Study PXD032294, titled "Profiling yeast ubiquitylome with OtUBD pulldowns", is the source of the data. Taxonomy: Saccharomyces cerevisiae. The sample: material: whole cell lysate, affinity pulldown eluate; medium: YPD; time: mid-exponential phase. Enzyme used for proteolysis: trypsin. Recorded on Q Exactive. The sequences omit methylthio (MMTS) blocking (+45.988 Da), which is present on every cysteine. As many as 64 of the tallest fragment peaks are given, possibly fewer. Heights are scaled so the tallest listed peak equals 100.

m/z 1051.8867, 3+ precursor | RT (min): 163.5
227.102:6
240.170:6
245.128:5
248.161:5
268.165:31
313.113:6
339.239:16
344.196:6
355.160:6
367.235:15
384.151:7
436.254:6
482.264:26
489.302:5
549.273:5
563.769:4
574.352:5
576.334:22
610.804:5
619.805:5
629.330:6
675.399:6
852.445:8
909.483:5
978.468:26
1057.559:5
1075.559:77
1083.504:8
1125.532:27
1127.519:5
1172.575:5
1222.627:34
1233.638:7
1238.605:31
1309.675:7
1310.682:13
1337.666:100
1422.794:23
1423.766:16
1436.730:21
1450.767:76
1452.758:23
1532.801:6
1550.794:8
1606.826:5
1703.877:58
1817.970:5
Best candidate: TRGGLTYNDFLVLPGLVDFPSSEVSLQTK (strong, 90%)
Share of listed intensity explained: 72% | Bonds covered: 13 of 28 | Protein match: Inosine-5'-monophosphate dehydrogenase 3 (IMD3, P50095) | Protein positions: 33-61 | Species: Saccharomyces cerevisiae | Measured neutral mass: 3152.638 Da | Order not shown by the fragments: T1-D9, G15-L16, V17-D18, P20-E23, L26-Q27, T28-K29
Fragment annotation:
int(FP)	245.128
y2	248.161
int(LPG)	268.165
int(VLPG)	367.235
y4	489.302
y5	576.334
b11-H2O 2+	610.804
b11 2+	619.805
int(PGLVDF)	629.330
y6	675.399
y16 2+	852.445
b9	978.468
y10-H2O	1057.559
y10	1075.559
b10	1125.532
y11	1222.627
b11	1238.605
b12	1337.666
y13	1436.730
b13	1450.767
y14-NH3	1532.801
y15	1606.826
y16	1703.877